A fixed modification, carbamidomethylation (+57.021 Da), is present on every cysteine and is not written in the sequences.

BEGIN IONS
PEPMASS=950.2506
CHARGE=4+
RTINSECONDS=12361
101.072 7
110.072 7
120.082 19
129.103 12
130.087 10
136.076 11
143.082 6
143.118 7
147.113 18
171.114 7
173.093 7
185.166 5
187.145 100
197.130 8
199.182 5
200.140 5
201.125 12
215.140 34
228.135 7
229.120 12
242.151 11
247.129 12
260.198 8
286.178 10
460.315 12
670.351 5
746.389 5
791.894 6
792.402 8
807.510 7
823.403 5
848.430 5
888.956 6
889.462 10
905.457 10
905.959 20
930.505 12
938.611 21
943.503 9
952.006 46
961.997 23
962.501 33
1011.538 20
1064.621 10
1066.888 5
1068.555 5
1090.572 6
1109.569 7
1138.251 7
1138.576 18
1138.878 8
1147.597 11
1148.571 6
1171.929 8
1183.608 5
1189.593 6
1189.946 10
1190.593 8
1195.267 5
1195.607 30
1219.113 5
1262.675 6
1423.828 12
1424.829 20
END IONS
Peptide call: TIATSQN(deam)RIYLTADNLVLNLQDESFTRGSDSLIK
Estimated probability: 0.55
Next best: TIATSQ(deam)NRIYLTADNLVLNLQDESFTRGSDSLIK, 0.25; TIATSQNRIYLTADN(deam)LVLNLQDESFTRGSDSLIK, 0.05
Localization is not certain.
Source protein: Prohibitin-2 (PHB2, Q99623)
Observed mass: 3796.973 Da
Assignments under the best match: 147.113 = y1, 260.198 = y2, 187.145 = y3^2, 460.315 = y4, 670.351 = y12^2, 791.894 = y14^2, 848.430 = y15^2, 905.457 = y16^2, 961.997 = y17^2, 1011.538 = y18^2, 215.140 = b2, 286.178 = b3, 1262.675 = b11, 888.956 = b16^2, 129.103 = y1-H2O, 130.087 = y1-NH3, 197.130 = b2-H2O, 173.093 = int. AT, 200.140 = int. NL-CO, 201.125 = int. SL, 228.135 = int. NL, 242.151 = int. LQ, 101.072 = imm Q, 120.082 = imm F, 136.076 = imm Y, 792.402 = y14^2 13C, 889.462 = b16^2 13C, 905.959 = y16^2 13C, 962.501 = y17^2 13C

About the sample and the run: Sample from Homo sapiens. Conditions of this sample: method: Q Exactive, LC-MS/MS. Digestion protease: trypsin. MS/MS fragmentation: HCD.